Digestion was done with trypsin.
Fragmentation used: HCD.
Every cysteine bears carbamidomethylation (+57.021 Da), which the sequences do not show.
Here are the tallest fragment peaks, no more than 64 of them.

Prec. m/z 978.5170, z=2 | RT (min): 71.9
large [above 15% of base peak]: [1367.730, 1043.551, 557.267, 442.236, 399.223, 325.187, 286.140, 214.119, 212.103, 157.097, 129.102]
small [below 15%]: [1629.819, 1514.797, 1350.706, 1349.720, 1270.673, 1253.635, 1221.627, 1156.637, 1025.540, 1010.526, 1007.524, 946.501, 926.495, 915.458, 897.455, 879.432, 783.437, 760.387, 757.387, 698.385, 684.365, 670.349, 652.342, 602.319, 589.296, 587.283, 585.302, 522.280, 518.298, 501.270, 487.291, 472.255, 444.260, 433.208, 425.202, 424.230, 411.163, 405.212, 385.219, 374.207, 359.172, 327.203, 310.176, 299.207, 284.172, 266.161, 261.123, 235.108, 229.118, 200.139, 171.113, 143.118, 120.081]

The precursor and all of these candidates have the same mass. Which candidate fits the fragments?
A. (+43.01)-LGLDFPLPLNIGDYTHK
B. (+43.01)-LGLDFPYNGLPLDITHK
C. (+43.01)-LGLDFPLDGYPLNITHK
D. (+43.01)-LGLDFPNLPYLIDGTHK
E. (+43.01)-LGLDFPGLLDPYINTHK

Candidate D. Matching the b and y ions to the spectrum gives 12 for A, 12 for B, 12 for C, 19 for D and 12 for E.

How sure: near certain
Peaks accounted for:
| m/z | ion |
|---|---|
| 284.172 | y2 |
| 385.219 | y3 |
| 557.267 | y5 |
| 670.349 | y6 |
| 783.437 | y7 |
| 946.501 | y8 |
| 1043.551 | y9 |
| 522.280 | y9^2+ |
| 1156.637 | y10 |
| 1270.673 | y11 |
| 1367.730 | y12 |
| 684.365 | y12^2+ |
| 1629.819 | y14 |
| 157.097 | b1 |
| 214.119 | b2 |
| 327.203 | b3 |
| 589.296 | b5 |
| 1010.526 | b9 |
| 1514.797 | b13 |
| 266.161 | y2-18 |
| 424.230 | y4-18 |
| 652.342 | y6-18 |
| 1025.540 | y9-18 |
| 1349.720 | y12-18 |
| 1350.706 | y12-17 |
| 129.102 | a1 |
| 299.207 | a3 |
| 143.118 | internal-GL-28 |
| 171.113 | internal-GL |
| 212.103 | internal-PN |
| 229.118 | internal-LD |
| 261.123 | internal-PY |
| 286.140 | internal-GLD |
| 325.187 | internal-PNL |
| 359.172 | internal-FPN |
| 374.207 | internal-LPY |
| 399.223 | internal-LIDG |
| 411.163 | internal-DGTH |
| 433.208 | internal-GLDF |
| 472.255 | internal-FPNL |
| 487.291 | internal-LPYL |
| 585.302 | internal-PNLPY |
| 602.319 | internal-PYLID |
| 698.385 | internal-PNLPYL |
| 120.081 | imm(F) |